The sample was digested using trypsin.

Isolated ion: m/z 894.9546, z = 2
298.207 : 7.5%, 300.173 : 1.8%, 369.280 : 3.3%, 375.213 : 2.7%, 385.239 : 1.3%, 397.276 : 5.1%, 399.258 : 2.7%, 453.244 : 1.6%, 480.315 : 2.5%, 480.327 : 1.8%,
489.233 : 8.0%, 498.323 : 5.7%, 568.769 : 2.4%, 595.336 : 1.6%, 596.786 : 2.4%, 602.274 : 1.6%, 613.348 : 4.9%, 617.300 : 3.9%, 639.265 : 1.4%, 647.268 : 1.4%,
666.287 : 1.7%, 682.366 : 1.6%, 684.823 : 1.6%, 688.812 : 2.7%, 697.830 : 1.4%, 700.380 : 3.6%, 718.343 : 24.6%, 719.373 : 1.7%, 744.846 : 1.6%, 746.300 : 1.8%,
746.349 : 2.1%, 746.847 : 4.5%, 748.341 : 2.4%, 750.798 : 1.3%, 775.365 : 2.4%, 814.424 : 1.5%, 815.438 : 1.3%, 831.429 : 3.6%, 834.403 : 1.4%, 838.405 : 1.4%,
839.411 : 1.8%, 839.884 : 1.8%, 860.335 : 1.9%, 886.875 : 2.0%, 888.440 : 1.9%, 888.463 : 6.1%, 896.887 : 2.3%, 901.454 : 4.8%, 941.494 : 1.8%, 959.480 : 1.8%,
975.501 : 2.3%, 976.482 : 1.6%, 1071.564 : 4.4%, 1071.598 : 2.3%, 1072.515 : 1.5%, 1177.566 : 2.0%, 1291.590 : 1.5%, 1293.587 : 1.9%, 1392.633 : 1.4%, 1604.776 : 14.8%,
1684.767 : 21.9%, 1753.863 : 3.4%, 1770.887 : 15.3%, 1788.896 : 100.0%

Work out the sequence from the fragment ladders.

The precursor m/z of 894.9546 at charge 2+ translates to a neutral mass of 1787.895 Da.

y series, reading in from the C-terminus, initial value water plus a proton (19.018):
y ion 489.233: +470.215 = an unread stretch
y ion 617.300: +128.067 = Q
y ion 718.343: +101.043 = T
y ion 831.429: +113.086 = L/I
y ion 888.463: +57.034 = G
y ion 975.501: +87.038 = S
y ion 1291.590: +316.089 = an unread stretch
y ion 1392.633: +101.043 = T
y ion 1604.776: +212.143 = a gap that fits L/I + V (order open)
Final y -> MH+: 184.13 = a gap that fits A + L/I (order open)

b ions in order from the N-terminus, measured from a proton (1.007):
b ion 298.207: +297.200 = an unread stretch
b ion 397.276: +99.069 = V
b ion 498.323: +101.047 = T
b ion 613.348: +115.025 = D
b ion 700.380: +87.032 = S
b ion 814.424: +114.044 = N
b ion 901.454: +87.030 = S
b ion 1071.564: +170.110 = a gap that fits A + V, or G + L/I (order open)

Given the precursor mass, the b ion at 298.207 and the y ion at 1604.776 break bonds that are 113.07 apart: L/I

From these steps alone: {184.13}LVTDSNSGLTQ{470.215}. Each L may be isoleucine.

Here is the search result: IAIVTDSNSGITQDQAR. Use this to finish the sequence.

- IA: calculated 184.121, observed 184.13
- DQAR: calculated 470.224, observed 470.215
Calculated mass 1787.901 Da; observed 1787.895 Da.

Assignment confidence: 99%
Explained peaks: 1788.896 (precursor) | 718.343 (y6) | 1604.776 (y15) | 489.233 (y4) | 298.207 (b3) | 888.463 (y8) | 498.323 (b5) | 397.276 (b4) | 613.348 (b6) | 901.454 (b9) | 1071.564 (b11) | 617.300 (y5) | 700.380 (b7) | 831.429 (y7) | 369.280 (a4) | 480.315 (b5-H2O) | 975.501 (y9) | 746.349 (y14^2+) | 595.336 (b6-H2O) | 682.366 (b7-H2O) | 814.424 (b8) | 1072.515 (y10-NH3) | 1291.590 (y12) | 838.405 (y16^2+) | 1392.633 (y13) | 385.239 (internal AIVT)